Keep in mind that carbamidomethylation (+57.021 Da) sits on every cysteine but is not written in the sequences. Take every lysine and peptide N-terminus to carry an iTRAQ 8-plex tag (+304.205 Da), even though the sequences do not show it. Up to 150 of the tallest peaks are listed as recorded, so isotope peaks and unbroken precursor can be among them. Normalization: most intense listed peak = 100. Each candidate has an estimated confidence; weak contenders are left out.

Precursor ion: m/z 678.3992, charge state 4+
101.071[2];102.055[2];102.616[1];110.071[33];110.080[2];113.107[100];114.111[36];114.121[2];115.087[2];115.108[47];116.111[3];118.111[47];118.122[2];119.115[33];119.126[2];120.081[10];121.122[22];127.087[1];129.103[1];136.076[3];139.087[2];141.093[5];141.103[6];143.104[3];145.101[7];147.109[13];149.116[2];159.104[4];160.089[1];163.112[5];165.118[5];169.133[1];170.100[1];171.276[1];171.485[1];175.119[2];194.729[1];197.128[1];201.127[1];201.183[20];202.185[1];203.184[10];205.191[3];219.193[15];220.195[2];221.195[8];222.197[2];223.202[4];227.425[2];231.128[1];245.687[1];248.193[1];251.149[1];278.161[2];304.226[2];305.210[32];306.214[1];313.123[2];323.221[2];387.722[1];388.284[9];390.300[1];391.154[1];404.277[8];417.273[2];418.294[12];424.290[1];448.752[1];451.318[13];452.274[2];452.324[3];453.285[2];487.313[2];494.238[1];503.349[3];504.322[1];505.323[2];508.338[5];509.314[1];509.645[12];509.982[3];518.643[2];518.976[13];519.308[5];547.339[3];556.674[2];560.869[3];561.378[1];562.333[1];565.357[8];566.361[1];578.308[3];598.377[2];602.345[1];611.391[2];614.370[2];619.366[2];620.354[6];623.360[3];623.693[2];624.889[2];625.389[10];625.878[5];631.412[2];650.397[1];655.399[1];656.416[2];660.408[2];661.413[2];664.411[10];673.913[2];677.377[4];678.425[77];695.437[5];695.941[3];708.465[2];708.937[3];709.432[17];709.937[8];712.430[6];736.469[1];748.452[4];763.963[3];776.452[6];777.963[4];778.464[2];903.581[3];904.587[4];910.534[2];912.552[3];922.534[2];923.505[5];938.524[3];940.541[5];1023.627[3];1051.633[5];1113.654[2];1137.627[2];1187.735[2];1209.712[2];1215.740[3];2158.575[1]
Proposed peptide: VVQGKEPAHLMSLFGGK
Match confidence: 99%
Stretches of unproven order: G4-K5, S12-L13
Fragment ions:
m/z 101.071: immonium Q
m/z 102.055: immonium E
m/z 110.071: immonium H
m/z 113.107: reporter
m/z 114.111: reporter
m/z 114.121: reporter
m/z 115.108: reporter
m/z 116.111: reporter
m/z 118.111: reporter
m/z 118.122: reporter
m/z 119.115: reporter
m/z 121.122: reporter
m/z 305.210: intact tag
m/z 306.214: intact tag 13C
m/z 404.277: b1
m/z 451.318: y1
m/z 452.324: y1 13C
m/z 503.349: b2
m/z 508.338: y2
m/z 518.976: b9^3+
m/z 519.308: b9^3+ 13C
m/z 556.674: b10^3+
m/z 560.869: b5^2+
m/z 565.357: y3
m/z 566.361: y3 13C
m/z 614.370: b3-17
m/z 619.366: GKE internal
m/z 625.389: b6^2+
m/z 631.412: b3
m/z 673.913: b7^2+
m/z 709.432: b8^2+
m/z 709.937: b8^2+ 13C
m/z 712.430: y4
m/z 777.963: b9^2+
m/z 778.464: b9^2+ 13C
m/z 912.552: y6

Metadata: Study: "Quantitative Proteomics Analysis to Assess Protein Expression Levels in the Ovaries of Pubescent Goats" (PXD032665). Sample: Capra hircus. The sample: strain: Anhui white goat; material: ovary; itraq mix: prepubertal and pubertal ovaries. Protein digestion was performed with trypsin. The spectra were recorded on Q Exactive HF.